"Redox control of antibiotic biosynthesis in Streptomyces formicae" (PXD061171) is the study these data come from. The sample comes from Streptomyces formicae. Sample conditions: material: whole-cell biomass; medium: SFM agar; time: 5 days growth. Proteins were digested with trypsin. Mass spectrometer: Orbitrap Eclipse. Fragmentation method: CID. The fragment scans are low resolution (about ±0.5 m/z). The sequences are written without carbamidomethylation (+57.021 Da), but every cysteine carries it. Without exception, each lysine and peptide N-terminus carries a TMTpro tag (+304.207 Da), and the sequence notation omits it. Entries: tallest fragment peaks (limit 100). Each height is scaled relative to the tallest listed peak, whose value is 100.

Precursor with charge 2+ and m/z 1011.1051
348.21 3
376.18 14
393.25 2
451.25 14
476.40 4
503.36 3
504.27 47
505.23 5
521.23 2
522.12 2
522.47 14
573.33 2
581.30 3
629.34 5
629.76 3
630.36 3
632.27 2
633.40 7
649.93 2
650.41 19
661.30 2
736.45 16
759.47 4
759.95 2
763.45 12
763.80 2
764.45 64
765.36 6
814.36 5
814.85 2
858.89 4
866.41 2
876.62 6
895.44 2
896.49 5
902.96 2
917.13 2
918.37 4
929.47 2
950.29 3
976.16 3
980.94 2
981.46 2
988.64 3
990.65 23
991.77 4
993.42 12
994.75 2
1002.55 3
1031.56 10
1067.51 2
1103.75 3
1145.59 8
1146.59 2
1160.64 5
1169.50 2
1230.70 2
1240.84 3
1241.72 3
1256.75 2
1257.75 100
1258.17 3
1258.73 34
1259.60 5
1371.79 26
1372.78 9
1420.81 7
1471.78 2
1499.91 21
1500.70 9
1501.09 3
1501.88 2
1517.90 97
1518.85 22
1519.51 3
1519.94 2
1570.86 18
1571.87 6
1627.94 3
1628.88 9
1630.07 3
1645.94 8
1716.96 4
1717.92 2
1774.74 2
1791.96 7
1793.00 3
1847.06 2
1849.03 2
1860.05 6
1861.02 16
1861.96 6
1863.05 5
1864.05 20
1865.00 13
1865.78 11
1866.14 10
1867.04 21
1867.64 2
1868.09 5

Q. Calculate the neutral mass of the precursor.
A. The expression (m/z − 1.00728) × 2 evaluates to 2020.196 Da.

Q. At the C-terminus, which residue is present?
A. Lysine, i.e. K.

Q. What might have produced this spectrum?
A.
#1 AQPYPGINLLQAK | confident

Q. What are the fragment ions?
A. y1+ (451.25), y2+ (522.47), y3+ (650.41), y4+ (763.45), y5+ (876.62), y6+ (990.65), y7+ (1103.75), y8+ (1160.64), y9+ (1257.75), y9++ (629.34), y10+ (1420.81), y11+ (1517.90), y11++ (759.47), y12+ (1645.94), b1+ (376.18), b2+ (504.27), b4+ (764.45), b6+ (918.37), b7+ (1031.56), b8+ (1145.59), b10+ (1371.79), b11+ (1499.91), b12+ (1570.86), y3-NH3+ (633.40), y12-H2O+ (1627.94), y12-NH3+ (1628.88), a1+ (348.21), a2+ (476.40), a3+ (573.33), a4+ (736.45), a9+ (1230.70), b4+ isotope (765.36), y6+ isotope (991.77), b8+ isotope (1146.59), b10+ isotope (1372.78), y11+ isotope (1518.85), b12+ isotope (1571.87), y12-NH3+ isotope (1630.07)

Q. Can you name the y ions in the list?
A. y1, y2, y3, y4, y5, y6, y7, y8, y9, y10, y11 and y12.

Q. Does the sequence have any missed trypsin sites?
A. Zero.

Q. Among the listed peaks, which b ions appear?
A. b1, b2, b4, b6, b7, b8, b10, b11 and b12.